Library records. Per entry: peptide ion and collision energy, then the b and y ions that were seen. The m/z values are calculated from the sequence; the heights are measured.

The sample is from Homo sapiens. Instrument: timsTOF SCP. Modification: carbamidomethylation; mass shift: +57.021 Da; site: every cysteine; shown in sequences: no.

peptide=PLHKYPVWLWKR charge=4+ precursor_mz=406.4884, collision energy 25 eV
mz=303.214, int=4141, annotation=y2
mz=320.184, int=8384, annotation=b5^2
mz=444.266, int=8486, annotation=y6^2
mz=489.293, int=6465, annotation=y3
mz=602.377, int=5352, annotation=y4
mz=788.457, int=10000, annotation=y5
mz=887.525, int=5254, annotation=y6

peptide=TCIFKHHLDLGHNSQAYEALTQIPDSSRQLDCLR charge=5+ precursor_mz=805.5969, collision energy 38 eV
mz=262.086, int=1276, annotation=b2
mz=563.261, int=4563, annotation=y4
mz=567.788, int=5771, annotation=y9^2
mz=625.301, int=5234, annotation=y10^2
mz=673.828, int=5703, annotation=y11^2
mz=676.345, int=3223, annotation=y5
mz=730.370, int=3757, annotation=y12^2
mz=787.388, int=4160, annotation=b13^2
mz=794.399, int=3557, annotation=y13^2
mz=804.403, int=6240, annotation=y6
mz=830.904, int=1611, annotation=b14^2
mz=844.923, int=10000, annotation=y14^2
mz=894.934, int=2820, annotation=b15^2
mz=924.451, int=3154, annotation=b7
mz=930.452, int=4160, annotation=b16^2
mz=936.983, int=1276, annotation=y16^2

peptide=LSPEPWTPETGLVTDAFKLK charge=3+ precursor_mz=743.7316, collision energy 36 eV
mz=303.702, int=5146, annotation=y5^2
mz=361.216, int=5498, annotation=y6^2
mz=388.292, int=4561, annotation=y3
mz=411.740, int=3684, annotation=y7^2
mz=427.219, int=2397, annotation=b4
mz=461.274, int=1404, annotation=y8^2
mz=517.816, int=5908, annotation=y9^2
mz=535.360, int=4153, annotation=y4
mz=596.850, int=3333, annotation=y11^2
mz=606.397, int=4854, annotation=y5
mz=709.898, int=4329, annotation=y13^2
mz=721.424, int=3333, annotation=y6
mz=760.422, int=2690, annotation=y14^2
mz=811.398, int=3391, annotation=b7
mz=822.472, int=10000, annotation=y7
mz=901.988, int=4443, annotation=y16^2
mz=921.540, int=4912, annotation=y8
mz=966.509, int=2456, annotation=y17^2
mz=1034.625, int=1228, annotation=y9
mz=1037.494, int=3567, annotation=b9
mz=1091.646, int=2632, annotation=y10
mz=1519.837, int=4153, annotation=y14

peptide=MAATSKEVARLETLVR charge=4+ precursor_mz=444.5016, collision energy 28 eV
mz=274.187, int=3333, annotation=y2
mz=387.271, int=4084, annotation=y3
mz=479.296, int=5083, annotation=y8^2
mz=488.319, int=3083, annotation=y4
mz=528.830, int=5000, annotation=y9^2
mz=593.351, int=10000, annotation=y10^2
mz=617.362, int=4417, annotation=y5
mz=657.399, int=7002, annotation=y11^2
mz=700.915, int=5669, annotation=y12^2
mz=730.446, int=3584, annotation=y6
mz=751.438, int=5083, annotation=y13^2
mz=786.957, int=6333, annotation=y14^2